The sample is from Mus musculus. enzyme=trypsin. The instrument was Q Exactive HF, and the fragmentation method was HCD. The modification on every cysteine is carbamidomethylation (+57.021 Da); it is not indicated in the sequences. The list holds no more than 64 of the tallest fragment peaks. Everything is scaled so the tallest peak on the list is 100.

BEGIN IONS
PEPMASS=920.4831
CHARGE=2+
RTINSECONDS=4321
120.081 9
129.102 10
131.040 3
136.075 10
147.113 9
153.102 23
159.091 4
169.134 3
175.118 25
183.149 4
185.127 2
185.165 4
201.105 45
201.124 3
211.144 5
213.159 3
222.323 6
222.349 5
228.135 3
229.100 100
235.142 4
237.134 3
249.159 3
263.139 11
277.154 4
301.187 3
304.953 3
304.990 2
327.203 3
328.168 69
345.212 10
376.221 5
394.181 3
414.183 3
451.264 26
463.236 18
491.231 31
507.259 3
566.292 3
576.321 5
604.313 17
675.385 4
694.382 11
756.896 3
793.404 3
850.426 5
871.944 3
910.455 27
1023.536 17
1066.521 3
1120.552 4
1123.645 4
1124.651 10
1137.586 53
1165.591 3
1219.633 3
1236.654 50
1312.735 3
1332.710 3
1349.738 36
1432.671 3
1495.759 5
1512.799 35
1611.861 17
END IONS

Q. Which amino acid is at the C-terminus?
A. Arginine [R].

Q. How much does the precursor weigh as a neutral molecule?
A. By the relation M = (m/z − 1.00728) × 2, M is 1838.952 Da.

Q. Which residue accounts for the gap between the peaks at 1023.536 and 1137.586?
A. Peak-to-peak difference 114.050; matches asparagine (N), residue mass 114.043.

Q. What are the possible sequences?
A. PMVYLVNLSEKDYIR
Certainty: 99%
Could also be: none in contention

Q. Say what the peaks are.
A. 136.08 [Y immonium], 175.12 [y1], 185.17 [LV-28 internal], 201.11 [a2], 201.12 [LS internal], 213.16 [LV internal], 228.14 [NL internal], 229.10 [b2], 235.14 [VY-28 internal], 249.16 [YL-28 internal], 263.14 [VY internal], 277.15 [YL internal], 327.20 [LVN internal], 328.17 [b3], 376.22 [VYL internal], 451.26 [y3], 463.24 [a4], 491.23 [b4], 507.26 [MVYL internal], 566.29 [y4], 576.32 [a5], 604.31 [b5], 694.38 [y5], 910.46 [y7], 1023.54 [y8], 1120.55 [y9-17], 1137.59 [y9], 1219.63 [y10-17], 1236.65 [y10], 1332.71 [y11-17], 1349.74 [y11], 1512.80 [y12], 1611.86 [y13]